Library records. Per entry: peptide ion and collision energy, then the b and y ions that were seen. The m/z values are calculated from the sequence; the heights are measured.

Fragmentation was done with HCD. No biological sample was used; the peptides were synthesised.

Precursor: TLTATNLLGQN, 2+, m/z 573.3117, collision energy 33
```
133.061,999 y1
215.139,464 b2
261.119,235 y2
316.187,148 b3
318.141,370 y3
387.224,51 b4
431.225,202 y4
488.271,33 b5
544.309,79 y5
602.314,130 b6
658.352,27 y6
715.398,355 b7
759.400,24 y7
828.483,43 b8
885.504,19 b9
1013.563,22 b10
```

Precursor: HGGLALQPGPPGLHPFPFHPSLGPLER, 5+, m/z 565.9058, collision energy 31
```
175.119,54 y1
195.088,34 b2
218.619,7 b5^2
252.109,28 b3
257.653,2 y4^2
275.161,109 b6^2
339.190,24 b7^2
365.193,117 b4
417.246,5 y3
434.748,285 y8^2
436.230,999 b5
498.602,23 y13^3
503.277,61 y9^2
514.298,30 y4
544.288,13 y14^3
549.314,509 b6
571.320,79 y5
600.990,10 y16^3
625.338,104 y11^2
633.341,64 y17^3
665.691,313 y18^3
677.373,114 b7
684.404,53 y6
684.699,132 y19^3
685.695,34 b20^3
698.872,24 y12^2
717.050,469 y20^3
747.399,126 y13^2
771.436,67 y7
815.928,29 y14^2
868.489,351 y8
872.470,10 y15^2
900.981,16 y16^2
910.983,5 b18^2
949.507,79 y17^2
998.034,15 y18^2
1005.548,16 y9
1026.544,20 y19^2
1028.039,7 b20^2
1152.616,5 y10
1249.669,18 y11
1493.790,13 y13
```

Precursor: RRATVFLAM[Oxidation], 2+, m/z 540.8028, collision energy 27
```
166.053,999 y1
237.090,349 y2
292.685,18 b5^2
313.210,37 b2
350.174,64 y3
366.219,126 b6^2
384.247,21 b3
422.761,413 b7^2
458.280,948 b8^2
497.243,55 y4
584.363,42 b5
731.431,57 b6
844.515,77 b7
```

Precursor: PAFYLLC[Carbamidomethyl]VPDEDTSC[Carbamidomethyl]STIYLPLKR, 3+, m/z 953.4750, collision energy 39
```
169.097,892 b2
175.119,671 y1
303.214,85 y2
316.166,879 b3
416.298,52 y3
479.229,465 b4
513.351,999 y4
592.313,325 b5
626.435,398 y5
705.397,143 b6
789.498,722 y6
865.428,101 b7
902.582,243 y7
1003.630,214 y8
1090.662,315 y9
1250.693,211 y10
1337.725,203 y11
1438.772,122 y12
1553.799,73 y13
1682.842,60 y14
1894.922,121 y16
```

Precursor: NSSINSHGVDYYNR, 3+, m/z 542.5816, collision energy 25
```
175.119,12 y1
202.082,228 b2
226.616,3 y3^2
289.114,16 b3
289.162,25 y2
308.148,14 y4^2
365.661,12 y5^2
399.180,3 b8^2
402.198,7 b4
415.196,2 y6^2
448.715,2 b9^2
452.225,72 y3
506.228,1 b10^2
512.236,77 y8^2
516.241,2 b5
555.752,96 y9^2
612.773,407 y10^2
615.289,90 y4
669.315,399 y11^2
712.831,999 y12^2
730.315,114 y5
756.347,349 y13^2
797.354,2 b8
829.384,19 y6
886.405,113 y7
1011.449,3 b10
1023.464,18 y8
1110.496,13 y9
1224.539,7 y10
```

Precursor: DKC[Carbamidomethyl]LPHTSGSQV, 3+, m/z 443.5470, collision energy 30
```
118.086,892 y1
244.129,303 b2
376.181,135 b6^2
390.198,11 y4
404.160,212 b3
426.705,188 b7^2
470.221,121 b8^2
498.732,655 b9^2
517.244,401 b4
542.248,999 b10^2
543.256,146 y10^2
606.277,257 b11^2
614.297,28 b5
751.356,120 b6
852.403,51 b7
939.435,21 b8
996.457,20 b9
1083.489,44 b10
```

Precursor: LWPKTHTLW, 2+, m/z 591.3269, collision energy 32
```
205.097,724 y1
300.171,396 b2
318.181,152 y2
432.740,181 b7^2
441.745,313 y7^2
556.288,68 y4
657.336,210 y5
785.430,71 y6
864.473,250 b7
882.483,999 y7
```

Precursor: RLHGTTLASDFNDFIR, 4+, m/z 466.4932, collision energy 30
```
175.119,495 y1
204.129,24 b3^2
218.139,16 y3^2
270.192,100 b2
283.164,111 b5^2
288.203,563 y2
333.688,659 b6^2
390.230,876 b7^2
407.251,180 b3
425.748,621 b8^2
435.271,873 y3
464.273,27 b4
469.264,174 b9^2
526.778,999 b10^2
550.298,969 y4
565.320,140 b5
600.312,51 b11^2
664.341,963 y5
666.368,587 b6
779.452,325 b7
811.410,120 y6
850.489,112 b8
1052.548,204 b10
```

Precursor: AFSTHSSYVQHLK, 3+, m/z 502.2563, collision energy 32
```
147.113,102 y1
219.113,188 b2
260.197,142 y2
312.695,31 y5^2
394.227,22 y6^2
397.256,169 y3
481.259,15 y8^2
525.314,137 y4
549.788,499 y9^2
554.757,16 b10^2
600.312,142 y10^2
624.383,152 y5
643.828,999 y11^2
717.362,371 y12^2
787.446,132 y6
874.478,216 y7
881.379,40 b8
961.510,488 y8
1098.569,70 y9
1108.506,29 b10
```

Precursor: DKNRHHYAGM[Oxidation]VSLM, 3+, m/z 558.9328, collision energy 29
```
150.058,999 y1
244.129,21 b2
263.142,385 y2
350.174,26 y3
394.699,20 b6^2
476.231,38 b7^2
511.749,47 b8^2
514.273,80 b4
540.260,154 b9^2
613.778,628 b10^2
663.312,462 b11^2
706.828,797 b12^2
716.335,33 y12^2
763.370,527 b13^2
788.391,40 b6
951.454,26 b7
```